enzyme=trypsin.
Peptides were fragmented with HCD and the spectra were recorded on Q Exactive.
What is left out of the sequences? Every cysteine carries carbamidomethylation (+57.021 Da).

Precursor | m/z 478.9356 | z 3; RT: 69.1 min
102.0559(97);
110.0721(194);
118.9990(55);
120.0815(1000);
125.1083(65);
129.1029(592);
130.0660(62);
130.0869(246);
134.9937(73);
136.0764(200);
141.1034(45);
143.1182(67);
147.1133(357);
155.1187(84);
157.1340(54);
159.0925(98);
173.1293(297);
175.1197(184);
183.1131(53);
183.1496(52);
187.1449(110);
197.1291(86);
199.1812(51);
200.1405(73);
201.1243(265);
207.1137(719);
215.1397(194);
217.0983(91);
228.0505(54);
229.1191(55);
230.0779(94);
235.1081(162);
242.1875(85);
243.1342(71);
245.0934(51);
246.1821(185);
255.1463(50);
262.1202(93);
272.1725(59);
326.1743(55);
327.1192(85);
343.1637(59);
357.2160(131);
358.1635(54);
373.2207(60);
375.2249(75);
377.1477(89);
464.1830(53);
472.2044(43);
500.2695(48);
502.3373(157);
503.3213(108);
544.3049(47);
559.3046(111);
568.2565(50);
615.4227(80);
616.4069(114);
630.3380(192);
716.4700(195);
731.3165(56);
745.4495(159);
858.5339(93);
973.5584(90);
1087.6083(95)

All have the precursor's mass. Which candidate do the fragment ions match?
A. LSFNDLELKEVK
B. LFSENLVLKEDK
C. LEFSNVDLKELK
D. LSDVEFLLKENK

The answer is A, LSFNDLELKEVK. The number of matched b and y ions is 11 for A, 3 for B, 4 for C and 2 for D.

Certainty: 99%
Ion assignments: 120.08 immonium F | 129.10 y1-H2O | 147.11 y1 | 173.13 a2 | 201.12 b2 | 130.09 y1-NH3 | 246.18 y2 | 745.45 y6 | 357.22 y3-H2O | 616.41 y5 | 503.32 y4 | 102.06 immonium E | 1087.61 y9 | 858.53 y7 | 973.56 y8 | 377.15 int FND | 375.22 y3 | 343.16 int NDL | 358.16 int DLE | 464.18 int SFND | 183.11 b2-H2O | 544.30 y9++ | 472.20 int NDLE